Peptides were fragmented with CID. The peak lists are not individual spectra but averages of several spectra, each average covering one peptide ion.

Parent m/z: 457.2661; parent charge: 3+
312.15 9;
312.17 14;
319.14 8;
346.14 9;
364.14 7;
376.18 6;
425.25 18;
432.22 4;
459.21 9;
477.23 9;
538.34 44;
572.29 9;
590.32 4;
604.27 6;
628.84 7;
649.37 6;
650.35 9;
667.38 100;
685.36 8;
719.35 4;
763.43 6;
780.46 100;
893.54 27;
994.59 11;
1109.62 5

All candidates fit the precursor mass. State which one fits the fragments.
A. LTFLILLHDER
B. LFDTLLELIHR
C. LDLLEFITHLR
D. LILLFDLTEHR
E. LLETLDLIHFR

Chosen: B (LFDTLLELIHR). How many b and y ions match? 1 for A, 11 for B, 2 for C, 4 for D and 3 for E.

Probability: 99%
Matched peaks: 312.17 [y2], 425.25 [y3], 538.34 [y4], 667.38 [y5], 780.46 [y6], 893.54 [y7], 994.59 [y8], 1109.62 [y9], 628.84 [y10(2+)], 376.18 [b3], 477.23 [b4], 649.37 [y5-H2O], 650.35 [y5-NH3], 763.43 [y6-NH3], 459.21 [b4-H2O], 346.14 [int FDT-H2O], 364.14 [int FDT]